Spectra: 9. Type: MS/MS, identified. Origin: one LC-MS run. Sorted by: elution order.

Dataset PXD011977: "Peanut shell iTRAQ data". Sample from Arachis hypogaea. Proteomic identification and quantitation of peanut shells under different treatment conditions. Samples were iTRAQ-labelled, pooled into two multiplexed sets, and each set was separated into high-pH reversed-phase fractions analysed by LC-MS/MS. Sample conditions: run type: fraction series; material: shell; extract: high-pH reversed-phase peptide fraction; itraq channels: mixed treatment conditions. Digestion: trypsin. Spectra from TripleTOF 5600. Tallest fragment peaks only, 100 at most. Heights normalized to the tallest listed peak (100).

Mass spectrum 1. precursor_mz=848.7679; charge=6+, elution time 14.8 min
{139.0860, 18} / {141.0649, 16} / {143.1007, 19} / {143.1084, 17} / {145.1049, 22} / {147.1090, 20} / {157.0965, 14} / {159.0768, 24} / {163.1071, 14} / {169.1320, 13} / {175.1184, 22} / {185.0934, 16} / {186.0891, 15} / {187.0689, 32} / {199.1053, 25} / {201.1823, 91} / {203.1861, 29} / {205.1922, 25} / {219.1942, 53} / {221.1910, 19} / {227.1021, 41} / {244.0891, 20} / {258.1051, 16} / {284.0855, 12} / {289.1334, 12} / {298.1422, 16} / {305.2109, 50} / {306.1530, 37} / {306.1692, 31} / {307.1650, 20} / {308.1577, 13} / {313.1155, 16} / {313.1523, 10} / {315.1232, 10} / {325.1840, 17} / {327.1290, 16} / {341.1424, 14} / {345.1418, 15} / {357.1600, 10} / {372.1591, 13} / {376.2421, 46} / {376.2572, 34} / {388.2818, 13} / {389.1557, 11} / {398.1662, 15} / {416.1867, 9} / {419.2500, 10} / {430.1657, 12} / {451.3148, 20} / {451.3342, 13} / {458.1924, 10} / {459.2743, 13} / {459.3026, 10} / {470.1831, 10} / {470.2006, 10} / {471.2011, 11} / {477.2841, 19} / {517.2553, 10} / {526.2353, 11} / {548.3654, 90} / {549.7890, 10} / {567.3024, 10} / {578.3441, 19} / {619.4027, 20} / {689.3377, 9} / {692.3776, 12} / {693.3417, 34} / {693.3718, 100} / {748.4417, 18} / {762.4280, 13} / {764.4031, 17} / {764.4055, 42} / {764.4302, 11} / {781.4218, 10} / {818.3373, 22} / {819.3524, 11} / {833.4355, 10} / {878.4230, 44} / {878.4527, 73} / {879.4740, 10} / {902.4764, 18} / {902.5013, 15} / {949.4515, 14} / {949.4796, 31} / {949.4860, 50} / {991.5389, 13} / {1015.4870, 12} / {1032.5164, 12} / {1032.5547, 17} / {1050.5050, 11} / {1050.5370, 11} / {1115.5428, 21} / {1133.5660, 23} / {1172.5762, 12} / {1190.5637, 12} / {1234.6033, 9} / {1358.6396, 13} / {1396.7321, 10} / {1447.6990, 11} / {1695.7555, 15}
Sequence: (+304.21)-ATTDANATTGADAAGENGVPEAGDK(+304.21)PVQMETDNK(+304.21)VEAPK(+304.21)
Conf.: 90%
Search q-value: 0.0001
Fragment assignments: 258.1051 -> int. ADA, 305.2109 -> intact tag, 325.1840 -> int. PVQ, 345.1418 -> int. TGAD, 376.2572 -> b1, 451.3148 -> y1, 470.1831 -> int. PEAGD, 548.3654 -> y2, 578.3441 -> b3, 619.4027 -> y3, 693.3718 -> b4, 748.4417 -> y4, 764.4055 -> b5, 878.4527 -> b6, 949.4860 -> b7, 1032.5164 -> b8-H2O, 1032.5547 -> y20+++, 1050.5370 -> b8, 1133.5660 -> b9-H2O, 1447.6990 -> b25++

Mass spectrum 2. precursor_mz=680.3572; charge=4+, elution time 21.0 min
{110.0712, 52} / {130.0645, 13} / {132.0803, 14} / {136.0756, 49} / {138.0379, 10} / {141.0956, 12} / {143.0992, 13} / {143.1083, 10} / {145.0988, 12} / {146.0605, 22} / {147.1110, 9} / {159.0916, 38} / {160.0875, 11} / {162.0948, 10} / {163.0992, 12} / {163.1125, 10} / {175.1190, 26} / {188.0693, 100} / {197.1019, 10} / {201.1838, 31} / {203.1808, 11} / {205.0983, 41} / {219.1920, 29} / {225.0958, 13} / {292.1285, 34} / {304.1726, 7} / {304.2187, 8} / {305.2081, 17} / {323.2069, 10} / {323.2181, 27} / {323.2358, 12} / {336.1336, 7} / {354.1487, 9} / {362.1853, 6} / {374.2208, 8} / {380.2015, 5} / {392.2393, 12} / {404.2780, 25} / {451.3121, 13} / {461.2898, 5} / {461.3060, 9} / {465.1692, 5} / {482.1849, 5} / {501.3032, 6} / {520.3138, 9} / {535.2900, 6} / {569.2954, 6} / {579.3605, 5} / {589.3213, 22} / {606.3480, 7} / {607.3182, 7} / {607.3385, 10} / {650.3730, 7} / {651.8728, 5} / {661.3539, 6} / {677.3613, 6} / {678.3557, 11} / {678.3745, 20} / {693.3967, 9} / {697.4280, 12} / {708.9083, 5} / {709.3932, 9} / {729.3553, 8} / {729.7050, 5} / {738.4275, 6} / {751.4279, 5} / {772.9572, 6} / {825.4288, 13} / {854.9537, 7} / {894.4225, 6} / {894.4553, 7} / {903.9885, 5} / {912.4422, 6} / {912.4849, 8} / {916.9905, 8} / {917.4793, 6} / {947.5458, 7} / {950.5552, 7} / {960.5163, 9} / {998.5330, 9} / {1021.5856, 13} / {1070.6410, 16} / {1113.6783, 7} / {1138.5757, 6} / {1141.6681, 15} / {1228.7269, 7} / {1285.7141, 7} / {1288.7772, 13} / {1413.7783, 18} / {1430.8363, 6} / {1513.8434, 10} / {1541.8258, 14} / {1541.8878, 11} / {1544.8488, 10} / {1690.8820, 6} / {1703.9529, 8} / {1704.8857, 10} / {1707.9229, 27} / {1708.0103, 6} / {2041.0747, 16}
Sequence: (+304.21)-SQSAFSVYQQHLANRPVNVLR
Conf.: 99%
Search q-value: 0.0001
Fragment assignments: 110.0712 -> imm. H, 136.0756 -> imm. Y, 175.1190 -> y1, 305.2081 -> intact tag, 392.2393 -> b1, 501.3032 -> y4, 589.3213 -> b3-H2O, 607.3385 -> b3, 650.3730 -> a4, 661.3539 -> b4-NH3, 678.3745 -> b4, 697.4280 -> y6, 708.9083 -> y12++, 772.9572 -> y13++, 825.4288 -> b5, 894.4553 -> b6-H2O, 903.9885 -> y15++, 912.4849 -> b6, 950.5552 -> y8-NH3, 1021.5856 -> y9-NH3, 1288.7772 -> y11, 1544.8488 -> y13, 1690.8820 -> y14-NH3, 1707.9229 -> y14, 2041.0747 -> y17

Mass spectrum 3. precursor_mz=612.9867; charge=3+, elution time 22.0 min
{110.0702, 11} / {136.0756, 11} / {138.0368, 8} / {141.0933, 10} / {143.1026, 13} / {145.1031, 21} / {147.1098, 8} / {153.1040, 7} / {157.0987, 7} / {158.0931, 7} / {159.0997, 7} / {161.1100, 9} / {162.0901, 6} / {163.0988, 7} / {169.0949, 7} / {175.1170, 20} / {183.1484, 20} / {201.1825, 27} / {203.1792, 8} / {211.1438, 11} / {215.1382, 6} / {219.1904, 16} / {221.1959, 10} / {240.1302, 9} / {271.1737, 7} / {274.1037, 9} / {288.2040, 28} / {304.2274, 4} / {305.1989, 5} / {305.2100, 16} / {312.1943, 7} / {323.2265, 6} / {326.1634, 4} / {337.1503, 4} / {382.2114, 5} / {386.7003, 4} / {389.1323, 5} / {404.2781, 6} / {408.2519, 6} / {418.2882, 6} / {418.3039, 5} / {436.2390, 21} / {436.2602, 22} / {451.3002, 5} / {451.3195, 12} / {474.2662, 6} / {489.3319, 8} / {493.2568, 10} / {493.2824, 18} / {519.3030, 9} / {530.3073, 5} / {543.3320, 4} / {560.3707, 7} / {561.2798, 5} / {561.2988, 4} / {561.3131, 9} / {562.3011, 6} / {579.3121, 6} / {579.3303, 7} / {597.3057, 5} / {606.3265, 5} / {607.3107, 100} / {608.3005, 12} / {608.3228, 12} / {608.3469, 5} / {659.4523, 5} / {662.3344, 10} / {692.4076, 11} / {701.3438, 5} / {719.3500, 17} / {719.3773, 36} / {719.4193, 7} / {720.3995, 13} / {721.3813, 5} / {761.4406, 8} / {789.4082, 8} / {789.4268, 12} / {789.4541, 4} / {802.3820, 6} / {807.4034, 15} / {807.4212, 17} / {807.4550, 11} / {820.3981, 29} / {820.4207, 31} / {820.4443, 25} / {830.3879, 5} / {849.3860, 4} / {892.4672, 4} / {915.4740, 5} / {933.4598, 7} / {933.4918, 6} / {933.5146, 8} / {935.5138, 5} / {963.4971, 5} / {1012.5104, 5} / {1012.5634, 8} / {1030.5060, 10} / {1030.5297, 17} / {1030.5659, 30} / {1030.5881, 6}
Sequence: (+304.21)-MGNISPLTGTSGEIR
Conf.: 99%
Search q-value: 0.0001
Fragment assignments: 158.0931 -> y1-NH3, 175.1170 -> y1, 271.1737 -> y2-NH3, 274.1037 -> int. SGE, 288.2040 -> y2, 305.2100 -> intact tag, 408.2519 -> a1, 436.2602 -> b1, 474.2662 -> y4, 493.2824 -> b2, 561.2988 -> y5, 579.3303 -> a3, 607.3107 -> b3, 662.3344 -> y6, 692.4076 -> a4, 701.3438 -> y7-H2O, 719.3773 -> y7, 720.3995 -> b4, 789.4268 -> b5-H2O, 807.4212 -> b5, 820.4207 -> y8, 915.4740 -> y9-H2O, 933.4918 -> y9, 1030.5659 -> y10

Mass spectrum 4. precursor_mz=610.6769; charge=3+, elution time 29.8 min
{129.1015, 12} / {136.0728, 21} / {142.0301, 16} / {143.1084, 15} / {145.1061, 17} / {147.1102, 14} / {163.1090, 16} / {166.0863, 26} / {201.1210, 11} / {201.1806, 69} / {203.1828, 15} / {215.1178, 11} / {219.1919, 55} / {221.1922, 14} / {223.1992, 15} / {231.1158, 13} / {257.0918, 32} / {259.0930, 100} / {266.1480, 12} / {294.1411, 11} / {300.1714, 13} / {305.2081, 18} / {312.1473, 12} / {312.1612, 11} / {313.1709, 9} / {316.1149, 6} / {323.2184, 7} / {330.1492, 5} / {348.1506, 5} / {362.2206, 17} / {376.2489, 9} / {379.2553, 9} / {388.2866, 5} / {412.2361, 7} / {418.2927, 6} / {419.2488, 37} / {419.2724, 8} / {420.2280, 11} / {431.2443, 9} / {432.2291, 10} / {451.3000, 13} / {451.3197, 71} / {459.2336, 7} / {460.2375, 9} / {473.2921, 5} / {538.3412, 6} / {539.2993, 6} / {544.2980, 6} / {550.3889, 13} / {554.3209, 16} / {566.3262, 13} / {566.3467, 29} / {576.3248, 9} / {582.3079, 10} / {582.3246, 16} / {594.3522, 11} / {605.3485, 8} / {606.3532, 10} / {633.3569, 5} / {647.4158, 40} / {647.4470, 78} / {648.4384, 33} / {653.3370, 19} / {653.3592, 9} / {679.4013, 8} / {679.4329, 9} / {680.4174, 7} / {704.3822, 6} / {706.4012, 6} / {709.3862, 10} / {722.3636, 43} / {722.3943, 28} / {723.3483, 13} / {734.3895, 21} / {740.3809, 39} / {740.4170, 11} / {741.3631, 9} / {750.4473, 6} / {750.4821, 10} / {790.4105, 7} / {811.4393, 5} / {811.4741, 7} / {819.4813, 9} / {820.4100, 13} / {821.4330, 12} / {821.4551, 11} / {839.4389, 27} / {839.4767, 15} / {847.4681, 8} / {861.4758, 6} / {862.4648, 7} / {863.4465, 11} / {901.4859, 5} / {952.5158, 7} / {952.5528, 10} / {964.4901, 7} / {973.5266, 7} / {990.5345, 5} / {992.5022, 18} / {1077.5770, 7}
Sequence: (+304.21)-NYASVLQAIDK(+304.21)
Conf.: 99%
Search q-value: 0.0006
Fragment assignments: 136.0728 -> imm. Y, 419.2488 -> b1, 431.2443 -> y5-NH3++, 451.3197 -> y1, 554.3209 -> a2, 566.3467 -> y2, 582.3246 -> b2, 653.3592 -> b3, 679.4329 -> y3, 706.4012 -> y10++, 722.3636 -> b4-H2O, 723.3483 -> b4-NH3, 740.3809 -> b4, 821.4551 -> b5-H2O, 952.5528 -> b6

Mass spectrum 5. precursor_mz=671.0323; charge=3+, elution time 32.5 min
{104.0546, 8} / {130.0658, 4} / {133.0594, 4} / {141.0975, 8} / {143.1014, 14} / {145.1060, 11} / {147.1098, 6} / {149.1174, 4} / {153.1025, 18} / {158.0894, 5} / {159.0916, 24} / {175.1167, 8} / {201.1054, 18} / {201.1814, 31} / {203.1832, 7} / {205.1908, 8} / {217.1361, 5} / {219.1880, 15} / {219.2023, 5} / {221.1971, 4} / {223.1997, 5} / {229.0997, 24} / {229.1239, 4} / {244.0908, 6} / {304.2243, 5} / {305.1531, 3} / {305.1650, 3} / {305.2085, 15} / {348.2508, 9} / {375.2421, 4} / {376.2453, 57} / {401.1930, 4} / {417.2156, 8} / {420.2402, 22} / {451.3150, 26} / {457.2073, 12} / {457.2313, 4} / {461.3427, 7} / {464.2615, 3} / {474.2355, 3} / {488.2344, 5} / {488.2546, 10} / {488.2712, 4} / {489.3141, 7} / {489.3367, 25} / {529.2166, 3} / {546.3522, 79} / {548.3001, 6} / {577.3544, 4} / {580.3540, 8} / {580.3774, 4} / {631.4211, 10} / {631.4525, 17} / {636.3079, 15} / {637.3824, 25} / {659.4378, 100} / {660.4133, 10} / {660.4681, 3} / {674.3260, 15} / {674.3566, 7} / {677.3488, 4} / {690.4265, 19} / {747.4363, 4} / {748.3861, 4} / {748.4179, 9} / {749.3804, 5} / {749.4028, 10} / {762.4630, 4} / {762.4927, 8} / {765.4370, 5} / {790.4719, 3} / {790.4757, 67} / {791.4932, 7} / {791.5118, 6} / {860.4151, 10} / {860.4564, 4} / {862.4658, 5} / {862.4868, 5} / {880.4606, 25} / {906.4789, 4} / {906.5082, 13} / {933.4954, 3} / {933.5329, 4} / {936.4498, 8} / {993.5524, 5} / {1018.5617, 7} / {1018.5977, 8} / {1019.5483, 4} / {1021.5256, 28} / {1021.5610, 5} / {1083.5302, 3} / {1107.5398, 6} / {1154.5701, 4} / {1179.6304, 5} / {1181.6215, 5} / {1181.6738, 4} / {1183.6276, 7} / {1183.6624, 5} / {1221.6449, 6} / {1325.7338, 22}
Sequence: (+304.21)-AIGLMPMIDQGEK(+304.21)
Conf.: 99%
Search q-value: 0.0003
Fragment assignments: 104.0546 -> imm. M, 201.1054 -> int. MP-CO, 229.0997 -> int. MP, 244.0908 -> int. DQ, 305.2085 -> intact tag, 348.2508 -> a1, 376.2453 -> b1, 451.3150 -> y1, 457.2073 -> int. PMID, 461.3427 -> a2, 488.2712 -> y6-H2O++, 489.3367 -> b2, 546.3522 -> b3, 580.3540 -> y2, 637.3824 -> y3, 659.4378 -> b4, 747.4363 -> y4-H2O, 748.4179 -> y4-NH3, 765.4370 -> y4, 790.4757 -> b5, 862.4658 -> y5-H2O, 880.4606 -> y5, 993.5524 -> y6, 1018.5617 -> b7, 1107.5398 -> y7-NH3, 1221.6449 -> y8

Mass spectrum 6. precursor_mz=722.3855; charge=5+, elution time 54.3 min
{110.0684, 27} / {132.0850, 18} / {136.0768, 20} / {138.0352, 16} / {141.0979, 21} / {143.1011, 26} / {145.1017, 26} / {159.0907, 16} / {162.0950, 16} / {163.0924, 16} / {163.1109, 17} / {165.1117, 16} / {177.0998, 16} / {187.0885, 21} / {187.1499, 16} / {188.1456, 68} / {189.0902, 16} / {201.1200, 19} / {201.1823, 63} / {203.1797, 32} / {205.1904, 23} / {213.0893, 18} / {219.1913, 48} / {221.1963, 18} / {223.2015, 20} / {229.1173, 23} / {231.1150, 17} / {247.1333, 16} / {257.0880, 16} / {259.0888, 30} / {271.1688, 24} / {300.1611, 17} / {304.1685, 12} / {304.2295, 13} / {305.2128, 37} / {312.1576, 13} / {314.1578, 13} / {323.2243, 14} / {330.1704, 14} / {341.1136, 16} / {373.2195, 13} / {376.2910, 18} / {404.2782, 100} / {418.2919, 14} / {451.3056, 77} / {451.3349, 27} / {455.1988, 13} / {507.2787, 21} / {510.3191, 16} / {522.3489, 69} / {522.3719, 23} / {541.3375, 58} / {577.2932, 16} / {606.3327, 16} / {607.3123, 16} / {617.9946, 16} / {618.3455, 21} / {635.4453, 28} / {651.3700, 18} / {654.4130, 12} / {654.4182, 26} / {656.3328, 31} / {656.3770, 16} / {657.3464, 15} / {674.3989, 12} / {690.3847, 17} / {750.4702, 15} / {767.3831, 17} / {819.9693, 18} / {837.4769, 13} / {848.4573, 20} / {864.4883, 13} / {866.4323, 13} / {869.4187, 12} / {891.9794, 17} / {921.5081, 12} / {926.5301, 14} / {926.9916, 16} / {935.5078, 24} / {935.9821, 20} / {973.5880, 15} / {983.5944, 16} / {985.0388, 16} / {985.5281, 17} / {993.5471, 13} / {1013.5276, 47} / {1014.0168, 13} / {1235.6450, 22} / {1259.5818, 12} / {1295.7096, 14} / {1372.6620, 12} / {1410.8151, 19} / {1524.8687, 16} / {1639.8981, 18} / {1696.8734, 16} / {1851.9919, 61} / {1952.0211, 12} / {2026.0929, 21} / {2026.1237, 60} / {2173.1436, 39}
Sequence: (+304.21)-VHILTDGRDVLDGSSVGFVETLENDLAK(+304.21)
Conf.: 99%
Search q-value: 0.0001
Fragment assignments: 110.0684 -> imm. H, 271.1688 -> b2++, 304.1685 -> int. VGF, 305.2128 -> intact tag, 376.2910 -> a1, 404.2782 -> b1, 522.3489 -> y2, 541.3375 -> b2, 635.4453 -> y3, 654.4182 -> b3, 656.3770 -> b9++, 750.4702 -> y4, 819.9693 -> b12++, 848.4573 -> b13++, 891.9794 -> b14++, 926.9916 -> b15-NH3++, 935.5078 -> b15++, 983.5944 -> b6, 985.0388 -> b16++, 985.5281 -> y16++, 993.5471 -> y6, 1013.5276 -> b17++, 1410.8151 -> b10, 1639.8981 -> y12, 1851.9919 -> b15-H2O, 1952.0211 -> b16-NH3, 2026.0929 -> b17, 2173.1436 -> b18

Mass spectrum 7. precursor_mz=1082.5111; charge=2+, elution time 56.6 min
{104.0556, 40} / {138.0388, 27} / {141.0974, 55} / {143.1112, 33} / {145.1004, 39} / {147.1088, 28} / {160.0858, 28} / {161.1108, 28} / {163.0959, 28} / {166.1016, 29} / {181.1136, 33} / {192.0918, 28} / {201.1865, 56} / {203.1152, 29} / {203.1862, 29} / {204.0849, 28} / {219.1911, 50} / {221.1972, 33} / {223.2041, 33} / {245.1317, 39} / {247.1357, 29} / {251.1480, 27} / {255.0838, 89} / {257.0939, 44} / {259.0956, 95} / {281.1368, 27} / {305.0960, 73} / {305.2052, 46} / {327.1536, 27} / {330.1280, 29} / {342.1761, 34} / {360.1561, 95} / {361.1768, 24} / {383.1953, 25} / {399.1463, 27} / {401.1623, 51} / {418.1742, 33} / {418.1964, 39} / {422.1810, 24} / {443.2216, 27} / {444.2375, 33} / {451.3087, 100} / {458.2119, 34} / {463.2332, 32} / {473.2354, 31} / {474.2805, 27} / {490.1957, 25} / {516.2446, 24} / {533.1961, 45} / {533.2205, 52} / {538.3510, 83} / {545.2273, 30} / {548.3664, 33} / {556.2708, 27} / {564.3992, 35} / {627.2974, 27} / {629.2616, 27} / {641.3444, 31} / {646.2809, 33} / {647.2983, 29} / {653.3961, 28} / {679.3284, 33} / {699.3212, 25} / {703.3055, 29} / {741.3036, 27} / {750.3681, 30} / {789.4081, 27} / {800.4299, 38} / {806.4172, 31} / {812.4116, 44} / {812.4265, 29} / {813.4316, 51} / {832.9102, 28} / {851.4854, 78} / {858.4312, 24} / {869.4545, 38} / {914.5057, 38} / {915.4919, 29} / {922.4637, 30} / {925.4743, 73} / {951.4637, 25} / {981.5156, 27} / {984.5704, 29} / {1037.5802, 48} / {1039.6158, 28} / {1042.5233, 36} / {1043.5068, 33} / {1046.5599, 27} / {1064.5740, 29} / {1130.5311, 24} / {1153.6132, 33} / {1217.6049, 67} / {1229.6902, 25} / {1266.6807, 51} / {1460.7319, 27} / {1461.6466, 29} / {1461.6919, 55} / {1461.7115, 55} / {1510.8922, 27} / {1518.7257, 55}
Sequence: (+42.01)-MMLDLGPFSSENFDSK(+304.21)
Conf.: 90%
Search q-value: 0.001
Fragment assignments: 104.0556 -> imm. M, 305.0960 -> b2, 418.1742 -> b3, 451.3087 -> y1, 538.3510 -> y2, 646.2809 -> b5, 703.3055 -> b6, 800.4299 -> y4, 914.5057 -> y5, 1043.5068 -> y6, 1217.6049 -> y8, 1461.7115 -> y10, 1518.7257 -> y11

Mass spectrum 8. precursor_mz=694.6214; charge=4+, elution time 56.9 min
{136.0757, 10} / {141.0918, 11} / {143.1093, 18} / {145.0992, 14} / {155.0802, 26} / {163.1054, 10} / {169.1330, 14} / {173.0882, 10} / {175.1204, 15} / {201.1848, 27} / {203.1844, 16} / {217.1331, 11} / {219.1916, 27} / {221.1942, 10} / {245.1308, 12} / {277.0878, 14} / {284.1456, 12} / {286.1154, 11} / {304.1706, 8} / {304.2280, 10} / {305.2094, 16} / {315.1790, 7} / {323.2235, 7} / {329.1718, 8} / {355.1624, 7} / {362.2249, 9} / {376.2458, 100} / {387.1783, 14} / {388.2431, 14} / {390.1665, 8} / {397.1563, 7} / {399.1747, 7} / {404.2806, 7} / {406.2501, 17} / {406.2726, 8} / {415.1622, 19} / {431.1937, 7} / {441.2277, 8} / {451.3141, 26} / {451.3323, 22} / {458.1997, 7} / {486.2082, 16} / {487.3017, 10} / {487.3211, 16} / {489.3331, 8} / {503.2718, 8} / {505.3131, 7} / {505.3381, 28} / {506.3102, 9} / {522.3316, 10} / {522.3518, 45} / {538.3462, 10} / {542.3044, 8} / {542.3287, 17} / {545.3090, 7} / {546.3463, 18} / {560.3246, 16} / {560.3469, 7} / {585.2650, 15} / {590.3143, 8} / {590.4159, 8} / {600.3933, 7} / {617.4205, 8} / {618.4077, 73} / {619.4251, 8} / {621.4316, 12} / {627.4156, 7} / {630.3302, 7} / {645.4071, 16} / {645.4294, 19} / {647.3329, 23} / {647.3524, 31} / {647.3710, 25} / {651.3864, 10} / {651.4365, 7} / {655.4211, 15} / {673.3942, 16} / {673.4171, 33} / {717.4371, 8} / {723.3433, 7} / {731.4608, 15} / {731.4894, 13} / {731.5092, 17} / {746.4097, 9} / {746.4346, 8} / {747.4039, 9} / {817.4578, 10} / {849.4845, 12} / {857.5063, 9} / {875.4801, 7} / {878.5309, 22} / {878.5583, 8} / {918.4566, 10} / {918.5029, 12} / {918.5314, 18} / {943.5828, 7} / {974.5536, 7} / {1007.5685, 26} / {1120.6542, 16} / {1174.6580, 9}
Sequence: (+304.21)-APSLPFTPGMEAVGVVTAVGSGLTGR
Conf.: 90%
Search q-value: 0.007
Fragment assignments: 175.1204 -> y1, 305.2094 -> intact tag, 315.1790 -> y3-H2O, 376.2458 -> b1, 542.3287 -> b3-H2O, 560.3246 -> b3, 590.3143 -> y6, 630.3302 -> y7-NH3, 647.3524 -> y7, 655.4211 -> b4-H2O, 673.4171 -> b4, 746.4097 -> y8, 817.4578 -> y9, 918.5029 -> y10
Further peaks fit a co-eluting peptide: (+304.21)-TVLIM(+15.99)ELINNVAK(+304.21), charge 3, m/z 694.74; its peaks: 451.3141 -> y1, 522.3518 -> y2, 618.4077 -> b3, 878.5309 -> b5, 1007.5685 -> b6, 1120.6542 -> b7

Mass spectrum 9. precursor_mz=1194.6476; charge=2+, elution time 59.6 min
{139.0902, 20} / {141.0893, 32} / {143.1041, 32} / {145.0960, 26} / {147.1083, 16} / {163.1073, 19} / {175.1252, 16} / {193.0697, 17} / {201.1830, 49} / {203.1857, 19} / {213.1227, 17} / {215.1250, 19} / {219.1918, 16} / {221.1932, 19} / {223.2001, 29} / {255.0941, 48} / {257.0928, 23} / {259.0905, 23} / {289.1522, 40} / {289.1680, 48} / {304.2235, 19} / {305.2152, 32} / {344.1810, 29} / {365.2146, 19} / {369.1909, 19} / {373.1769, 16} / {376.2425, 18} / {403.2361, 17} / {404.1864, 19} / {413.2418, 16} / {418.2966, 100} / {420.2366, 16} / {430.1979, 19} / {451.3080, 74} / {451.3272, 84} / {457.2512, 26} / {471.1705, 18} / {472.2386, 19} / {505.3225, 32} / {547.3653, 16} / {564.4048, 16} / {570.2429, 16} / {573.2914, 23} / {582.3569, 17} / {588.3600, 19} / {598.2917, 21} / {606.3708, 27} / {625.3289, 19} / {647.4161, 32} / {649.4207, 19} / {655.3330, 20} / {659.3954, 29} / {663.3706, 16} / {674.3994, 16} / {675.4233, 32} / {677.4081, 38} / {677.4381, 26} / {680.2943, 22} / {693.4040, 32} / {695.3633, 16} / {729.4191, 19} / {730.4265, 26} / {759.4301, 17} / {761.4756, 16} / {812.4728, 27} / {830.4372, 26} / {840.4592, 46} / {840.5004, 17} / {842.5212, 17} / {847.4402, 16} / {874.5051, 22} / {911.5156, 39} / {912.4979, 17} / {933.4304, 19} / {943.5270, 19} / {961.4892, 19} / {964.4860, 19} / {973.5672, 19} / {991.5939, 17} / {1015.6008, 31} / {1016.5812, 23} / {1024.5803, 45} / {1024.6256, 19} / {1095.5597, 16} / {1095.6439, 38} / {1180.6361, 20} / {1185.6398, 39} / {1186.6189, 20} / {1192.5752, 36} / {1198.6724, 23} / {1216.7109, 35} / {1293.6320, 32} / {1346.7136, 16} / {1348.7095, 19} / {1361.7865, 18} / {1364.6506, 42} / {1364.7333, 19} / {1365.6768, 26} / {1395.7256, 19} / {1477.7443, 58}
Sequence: (+304.21)-LSTAYAIATGTALGIFEDNR
Conf.: 99%
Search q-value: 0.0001
Fragment assignments: 404.1864 -> y3, 418.2966 -> b1, 505.3225 -> b2, 588.3600 -> b3-H2O, 606.3708 -> b3, 659.3954 -> b4-H2O, 677.4081 -> b4, 680.2943 -> y5, 812.4728 -> a5, 840.4592 -> b5, 847.4402 -> y16-H2O++, 911.5156 -> b6, 1024.5803 -> b7, 1095.6439 -> b8, 1185.6398 -> precursor-H2O++, 1192.5752 -> y11, 1293.6320 -> y12, 1364.6506 -> y13, 1477.7443 -> y14